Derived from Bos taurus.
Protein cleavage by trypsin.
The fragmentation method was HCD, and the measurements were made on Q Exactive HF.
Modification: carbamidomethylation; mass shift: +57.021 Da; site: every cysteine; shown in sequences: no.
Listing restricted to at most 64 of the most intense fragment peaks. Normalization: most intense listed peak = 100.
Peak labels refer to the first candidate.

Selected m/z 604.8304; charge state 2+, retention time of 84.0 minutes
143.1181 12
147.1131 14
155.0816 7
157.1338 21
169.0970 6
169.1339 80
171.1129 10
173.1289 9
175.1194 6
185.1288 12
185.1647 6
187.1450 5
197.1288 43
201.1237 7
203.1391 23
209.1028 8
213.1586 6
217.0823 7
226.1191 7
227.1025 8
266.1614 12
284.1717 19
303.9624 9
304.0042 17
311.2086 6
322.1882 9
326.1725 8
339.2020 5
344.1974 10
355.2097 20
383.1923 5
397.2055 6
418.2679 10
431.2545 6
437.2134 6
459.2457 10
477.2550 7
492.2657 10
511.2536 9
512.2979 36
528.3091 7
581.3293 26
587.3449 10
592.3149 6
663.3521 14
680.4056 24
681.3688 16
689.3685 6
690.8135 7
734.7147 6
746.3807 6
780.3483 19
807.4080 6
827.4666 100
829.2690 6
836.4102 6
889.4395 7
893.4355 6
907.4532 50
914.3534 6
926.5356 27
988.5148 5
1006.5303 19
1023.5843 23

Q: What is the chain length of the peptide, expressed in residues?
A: 13 residues long.

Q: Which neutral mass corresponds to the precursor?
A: Applying (m/z − 1.00728) × 2 yields 1207.646 Da.

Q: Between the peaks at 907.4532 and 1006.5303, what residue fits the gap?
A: For a gap of 99.0771, the match is valine (V), with residue mass 99.0684.

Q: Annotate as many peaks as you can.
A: 203.14 -> y2 | 431.25 -> y4 | 528.31 -> y5 | 827.47 -> y8 | 171.11 -> b2 | 511.25 -> b6 | 681.37 -> b8 | 907.45 -> b10 | 1006.53 -> b11 | 185.13 -> y2-H2O | 581.33 -> y6-H2O | 680.41 -> y7-H2O | 592.31 -> b7-H2O | 663.35 -> b8-H2O | 889.44 -> b10-H2O | 988.51 -> b11-H2O | 143.12 -> a2 | 326.17 -> int(PEV)

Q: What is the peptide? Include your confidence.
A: GLGPGEVAPEVAL (confident, 99%)